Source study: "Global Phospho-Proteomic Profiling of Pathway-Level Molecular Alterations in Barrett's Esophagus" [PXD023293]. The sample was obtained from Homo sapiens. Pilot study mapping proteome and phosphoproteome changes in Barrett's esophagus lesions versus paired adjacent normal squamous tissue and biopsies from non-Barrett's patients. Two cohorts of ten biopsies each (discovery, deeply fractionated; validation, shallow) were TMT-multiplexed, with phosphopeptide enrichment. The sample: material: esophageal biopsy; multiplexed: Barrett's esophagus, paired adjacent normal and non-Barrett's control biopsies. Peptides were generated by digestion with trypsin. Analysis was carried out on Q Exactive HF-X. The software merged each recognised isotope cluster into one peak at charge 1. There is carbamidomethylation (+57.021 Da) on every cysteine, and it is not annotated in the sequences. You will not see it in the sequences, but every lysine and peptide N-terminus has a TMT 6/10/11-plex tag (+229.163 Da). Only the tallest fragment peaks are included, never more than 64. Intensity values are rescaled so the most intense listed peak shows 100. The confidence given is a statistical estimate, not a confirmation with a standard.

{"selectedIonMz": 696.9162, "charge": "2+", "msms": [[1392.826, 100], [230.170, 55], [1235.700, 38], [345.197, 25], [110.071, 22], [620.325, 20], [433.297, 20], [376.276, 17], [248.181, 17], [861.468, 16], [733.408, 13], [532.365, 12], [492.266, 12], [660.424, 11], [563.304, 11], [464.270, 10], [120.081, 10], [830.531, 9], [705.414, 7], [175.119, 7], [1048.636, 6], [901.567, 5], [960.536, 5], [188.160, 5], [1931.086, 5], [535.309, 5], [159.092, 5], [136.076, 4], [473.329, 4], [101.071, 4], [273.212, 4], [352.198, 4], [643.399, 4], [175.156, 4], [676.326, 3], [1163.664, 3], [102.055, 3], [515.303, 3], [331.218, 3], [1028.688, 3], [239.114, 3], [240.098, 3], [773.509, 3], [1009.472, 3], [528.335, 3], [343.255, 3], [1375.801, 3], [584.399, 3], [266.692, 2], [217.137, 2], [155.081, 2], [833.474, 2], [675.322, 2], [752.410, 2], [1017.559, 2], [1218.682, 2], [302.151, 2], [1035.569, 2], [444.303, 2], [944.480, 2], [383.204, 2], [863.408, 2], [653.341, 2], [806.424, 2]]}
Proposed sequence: DFAGIQVGK
Conf.: firm
Other possibilities: none found
Molecular formula: C58[13C]8H107N13[15N]2O17; Calculated monoisotopic mass: 1391.8178 Da; Precursor mass error: +0.0 ppm; Bonds covered: 8 of 8; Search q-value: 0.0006; Source protein: Specifically androgen-regulated gene protein (SARG, Q9BW04); Organism: Homo sapiens; Neutral mass: 1391.818 Da; Order not fixed by the main ion series: none
Annotated peaks: 1392.826: precursor; 230.170: intact tag; 345.197: b1; 620.325: b4; 433.297: y2; 376.276: y1; 861.468: b6; 733.408: b5; 532.365: y3; 492.266: b2; 660.424: y4; 563.304: b3; 464.270: a2; 120.081: F immonium; 830.531: y6; 705.414: a5; 1048.636: y8; 901.567: y7; 960.536: b7; 535.309: a3; 101.071: Q immonium; 643.399: y4-NH3; 773.509: y5; 833.474: a6; 1017.559: b8